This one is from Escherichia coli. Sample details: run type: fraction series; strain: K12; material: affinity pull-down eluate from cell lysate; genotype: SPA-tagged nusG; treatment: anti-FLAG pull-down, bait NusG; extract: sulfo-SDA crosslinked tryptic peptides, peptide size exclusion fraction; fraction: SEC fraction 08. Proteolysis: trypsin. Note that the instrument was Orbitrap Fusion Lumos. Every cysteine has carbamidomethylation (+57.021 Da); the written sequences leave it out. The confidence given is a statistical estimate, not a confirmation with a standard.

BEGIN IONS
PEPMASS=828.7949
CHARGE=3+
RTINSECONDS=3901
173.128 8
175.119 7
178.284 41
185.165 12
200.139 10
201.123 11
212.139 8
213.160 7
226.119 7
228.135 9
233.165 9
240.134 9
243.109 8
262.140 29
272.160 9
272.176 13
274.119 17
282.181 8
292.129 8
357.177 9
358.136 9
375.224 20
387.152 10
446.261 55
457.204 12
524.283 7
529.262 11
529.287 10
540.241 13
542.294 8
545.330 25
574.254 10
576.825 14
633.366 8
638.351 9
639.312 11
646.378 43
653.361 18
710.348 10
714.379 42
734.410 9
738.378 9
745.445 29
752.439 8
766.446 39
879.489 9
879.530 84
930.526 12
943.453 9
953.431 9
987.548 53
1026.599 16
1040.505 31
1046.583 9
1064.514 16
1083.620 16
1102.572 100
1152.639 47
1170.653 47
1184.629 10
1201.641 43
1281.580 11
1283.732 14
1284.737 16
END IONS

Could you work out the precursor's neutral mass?
2483.363 Da, where the mass equals 3 times (m/z − 1.00728).

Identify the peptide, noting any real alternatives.
KPLANELLFGSLVDGGQVTVALDK - 0.99

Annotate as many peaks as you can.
{"y11": 1102.572, "b8": 879.530, "y4": 446.261, "y10": 987.548, "b11-H2O": 1152.639, "b11": 1170.653, "y6": 646.378, "y12": 1201.641, "b7": 766.446, "y7": 745.445, "y2": 262.140, "y5": 545.330, "y3": 375.224, "b6": 653.361, "internal-FGS-H2O": 274.119, "b12 isotope": 1284.737, "b10": 1083.620, "b9": 1026.599, "b11-H2O++": 576.825, "b12": 1283.732, "y9": 930.526, "internal-LV-CO": 185.165, "internal-SL": 201.123, "internal-QV-CO": 200.139, "internal-PLANEL": 638.351, "internal-NEL": 357.177, "internal-QV": 228.135, "internal-TVA": 272.160, "internal-DGGQ": 358.136, "b21-H2O++": 1046.583, "b12-H2O++": 633.366, "internal-FGS": 292.129, "internal-PLA": 282.181, "internal-SL-CO": 173.128, "internal-GGQ": 243.109, "internal-LV": 213.160}

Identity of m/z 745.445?
The peak at m/z 745.445 is y7: the last 7 residues (VTVALDK), charge 1+.

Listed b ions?
b6, b7, b8, b9, b10, b11 and b12.

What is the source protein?
ATP-dependent Clp protease ATP-binding subunit ClpA (clpA, P0ABI1), residues 714 to 737.

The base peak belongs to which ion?
The signal at m/z 1102.572 is annotated y11: the last 11 residues (DGGQVTVALDK), charge 1+.